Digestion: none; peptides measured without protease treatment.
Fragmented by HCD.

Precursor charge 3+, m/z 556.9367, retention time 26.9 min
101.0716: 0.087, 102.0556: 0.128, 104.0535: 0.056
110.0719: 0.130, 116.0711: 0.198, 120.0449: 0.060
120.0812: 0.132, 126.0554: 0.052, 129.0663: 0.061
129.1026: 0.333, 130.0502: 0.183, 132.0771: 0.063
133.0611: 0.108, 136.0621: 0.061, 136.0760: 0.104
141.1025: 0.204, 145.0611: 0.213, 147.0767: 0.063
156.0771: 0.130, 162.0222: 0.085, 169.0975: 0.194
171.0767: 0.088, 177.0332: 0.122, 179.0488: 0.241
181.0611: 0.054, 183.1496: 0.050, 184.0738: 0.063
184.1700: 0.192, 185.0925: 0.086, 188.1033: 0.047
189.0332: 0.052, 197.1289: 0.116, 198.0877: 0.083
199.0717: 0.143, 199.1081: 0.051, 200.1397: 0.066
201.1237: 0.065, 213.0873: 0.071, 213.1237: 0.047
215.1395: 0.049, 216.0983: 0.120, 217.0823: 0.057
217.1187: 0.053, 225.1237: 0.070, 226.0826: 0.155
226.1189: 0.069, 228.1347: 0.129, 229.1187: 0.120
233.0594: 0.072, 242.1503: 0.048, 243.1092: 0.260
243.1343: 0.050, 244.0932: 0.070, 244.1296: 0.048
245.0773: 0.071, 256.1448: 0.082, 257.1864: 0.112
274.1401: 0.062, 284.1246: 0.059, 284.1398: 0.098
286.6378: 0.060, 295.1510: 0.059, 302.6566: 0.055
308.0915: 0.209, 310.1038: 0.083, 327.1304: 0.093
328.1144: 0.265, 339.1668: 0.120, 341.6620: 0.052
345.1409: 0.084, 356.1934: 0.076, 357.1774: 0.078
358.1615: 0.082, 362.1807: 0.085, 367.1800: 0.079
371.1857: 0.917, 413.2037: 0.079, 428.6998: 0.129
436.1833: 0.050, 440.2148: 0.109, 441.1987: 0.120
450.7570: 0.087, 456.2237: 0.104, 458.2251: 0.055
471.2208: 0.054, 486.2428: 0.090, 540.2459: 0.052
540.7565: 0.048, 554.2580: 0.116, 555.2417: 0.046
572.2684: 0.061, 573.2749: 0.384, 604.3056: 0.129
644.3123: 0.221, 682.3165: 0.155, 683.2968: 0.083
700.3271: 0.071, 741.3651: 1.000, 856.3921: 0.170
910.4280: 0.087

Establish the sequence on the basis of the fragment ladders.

Taking the precursor at m/z 556.9367 with its charge of 3+, we get a neutral mass of 1667.788 Da.

Reading the y ions from the C-terminus, with water plus a proton (19.018) as the start:
y1 156.0771: +137.0593 = H
y2 243.1092: +87.0321 = S
y4 486.2428: +243.1336 = possibly D + K, or R + S
y5 573.2749: +87.0321 = S
y6 644.3123: +71.0374 = A
y7 741.3651: +97.0528 = P
y8 856.3921: +115.0270 = D
Intact peptide (MH+) less the final y ion: 812.40 = a gap of unknown composition

Starting from a proton (1.007), the b series reads from the N-terminus:
b2 216.0983: +215.0910 = possibly N + T, or Q + S
b3 345.1409: +129.0426 = E
b4 458.2251: +113.0842 = L/I
b5 572.2684: +114.0433 = N
b6 700.3271: +128.0587 = Q

The complement of y 856.3921 lies 113.08 from b 700.3271: L/I

That gives {215.0910}ELNQLDPAS{243.1336}SH; these steps do not settle the rest. Read L as L or I.

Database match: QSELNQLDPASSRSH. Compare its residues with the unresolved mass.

215.0910 = QS (calculated 215.091)
243.1336 = SR (calculated 243.133)
Peptide mass: 1667.786 Da (calculated).

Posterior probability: 0.99
What each peak is: y1+ (156.08); y2+ (243.11); y4+ (486.24); y5+ (573.27); y6+ (644.31); y7+ (741.37); y7++ (371.19); y8+ (856.39); y8++ (428.70); b2+ (216.10); b3+ (345.14); b4+ (458.23); b5+ (572.27); b6+ (700.33); y7-H2O++ (362.18); y10-NH3++ (540.76); b2-H2O+ (198.09); b2-NH3+ (199.07); b3-H2O+ (327.13); b3-NH3+ (328.11); b4-H2O+ (440.21); b4-NH3+ (441.20); b5-H2O+ (554.26); b5-NH3+ (555.24); b6-H2O+ (682.32); b6-NH3+ (683.30); b8-H2O+ (910.43); a1+ (101.07); a2+ (188.10); internal-PA-CO (141.10); internal-PA (169.10); internal-DP-CO (185.09); internal-LN-CO (200.14); internal-LD-CO (201.12); internal-DP (213.09); internal-EL-CO (215.14); internal-SE (217.08); internal-EL-H2O (225.12); internal-LN (228.13); internal-LD (229.12); internal-QL (242.15); internal-EL (243.13); internal-DPA (284.12); internal-ELN-H2O (339.17); internal-LNQ (356.19); internal-ELN (357.18); internal-NQLD (471.22); immonium E (102.06); immonium H (110.07)